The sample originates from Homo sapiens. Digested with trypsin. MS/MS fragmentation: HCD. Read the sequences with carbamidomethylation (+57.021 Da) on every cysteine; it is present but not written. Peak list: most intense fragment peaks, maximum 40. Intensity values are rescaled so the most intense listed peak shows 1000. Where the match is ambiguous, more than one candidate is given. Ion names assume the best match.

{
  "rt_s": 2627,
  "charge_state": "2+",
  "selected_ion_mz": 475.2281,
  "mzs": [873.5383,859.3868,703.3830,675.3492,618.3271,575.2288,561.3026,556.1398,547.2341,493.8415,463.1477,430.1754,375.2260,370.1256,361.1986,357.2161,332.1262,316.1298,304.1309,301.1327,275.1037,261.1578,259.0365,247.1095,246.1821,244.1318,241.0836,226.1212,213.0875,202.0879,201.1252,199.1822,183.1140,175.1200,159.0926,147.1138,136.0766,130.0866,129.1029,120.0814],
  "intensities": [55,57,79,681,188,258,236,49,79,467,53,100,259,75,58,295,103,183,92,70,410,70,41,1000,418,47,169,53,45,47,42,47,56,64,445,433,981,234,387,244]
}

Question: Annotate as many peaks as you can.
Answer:
147.1138: y1+ +K
246.1821: y2+ +V
375.2260: y3+ +E
561.3026: y4+ +W
618.3271: y5+ +G
675.3492: y6+ +G
275.1037: b2+ +[Gln->pyro-Glu]-QY
332.1262: b3+ +G
575.2288: b5+ +GW
129.1029: y1-H2O+
130.0866: y1-NH3+
357.2161: y3-H2O+
247.1095: a2+
304.1309: a3+
547.2341: a5+
301.1327: internal-GGW
316.1298: internal-WE
430.1754: internal-GGWE
136.0766: imm. Y
159.0926: imm. W

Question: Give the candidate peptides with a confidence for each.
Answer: [Gln->pyro-Glu]-QYGGWEVK, very high, 99%

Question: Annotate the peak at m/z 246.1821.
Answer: That's y2+ at m/z 246.1821, in other words the last 2 residues (VK), charge 1+.

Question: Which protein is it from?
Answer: Exocyst complex component 2 (EXOC2, Q96KP1), residues 533 to 540.

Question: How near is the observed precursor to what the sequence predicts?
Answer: Calc. m/z 475.2243, error +7.9 ppm.

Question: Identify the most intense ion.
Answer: Ion a2+ is the peak at m/z 247.1095: the first 2 residues (QY), charge 1+, minus CO.